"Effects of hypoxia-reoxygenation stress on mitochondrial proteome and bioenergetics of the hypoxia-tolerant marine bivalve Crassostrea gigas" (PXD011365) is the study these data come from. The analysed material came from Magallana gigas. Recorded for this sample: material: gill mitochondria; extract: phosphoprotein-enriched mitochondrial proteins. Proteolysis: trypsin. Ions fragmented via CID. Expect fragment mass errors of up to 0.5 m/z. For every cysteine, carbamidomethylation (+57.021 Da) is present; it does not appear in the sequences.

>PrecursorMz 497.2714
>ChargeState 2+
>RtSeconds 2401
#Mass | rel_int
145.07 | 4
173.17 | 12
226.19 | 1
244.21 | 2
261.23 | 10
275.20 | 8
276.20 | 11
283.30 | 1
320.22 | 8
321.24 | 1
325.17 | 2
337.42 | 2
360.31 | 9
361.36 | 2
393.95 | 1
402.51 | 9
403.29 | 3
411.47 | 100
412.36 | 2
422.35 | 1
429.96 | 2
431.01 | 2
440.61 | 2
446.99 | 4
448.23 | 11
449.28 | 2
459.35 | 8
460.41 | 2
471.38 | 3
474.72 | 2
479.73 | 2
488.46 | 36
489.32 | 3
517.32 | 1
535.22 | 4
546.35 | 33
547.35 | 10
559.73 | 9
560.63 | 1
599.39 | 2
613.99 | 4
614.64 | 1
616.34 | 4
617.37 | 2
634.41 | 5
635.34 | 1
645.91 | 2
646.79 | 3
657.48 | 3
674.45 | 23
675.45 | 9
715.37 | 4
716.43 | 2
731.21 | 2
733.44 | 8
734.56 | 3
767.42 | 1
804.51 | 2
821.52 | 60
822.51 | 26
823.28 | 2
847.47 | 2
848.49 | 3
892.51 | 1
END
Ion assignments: 261.23 (y2), 360.31 (y3), 459.35 (y4), 546.35 (y5), 674.45 (y6), 821.52 (y7), 411.47 (y7 2+), 446.99 (y8 2+), 173.17 (b2), 320.22 (b3), 448.23 (b4), 535.22 (b5), 634.41 (b6), 733.44 (b7), 847.47 (b8), 244.21 (y2-NH3), 657.48 (y6-NH3), 804.51 (y7-NH3), 402.51 (y7-H2O 2+), 616.34 (b6-H2O), 715.37 (b7-H2O), 145.07 (a2), 488.46 (p-H2O 2+), 361.36 (y3 M+1), 449.28 (b4 M+1), 460.41 (y4 M+1), 547.35 (y5 M+1), 635.34 (b6 M+1), 675.45 (y6 M+1), 734.56 (b7 M+1), 822.51 (y7 M+1)
Peptide call: TAFQSVVNK
Probability correct: 0.99
Mods: none | Share of listed intensity explained: 83% | Bond coverage: 8 of 8 | Measured neutral mass: 992.528 Da | Stretches of unproven order: none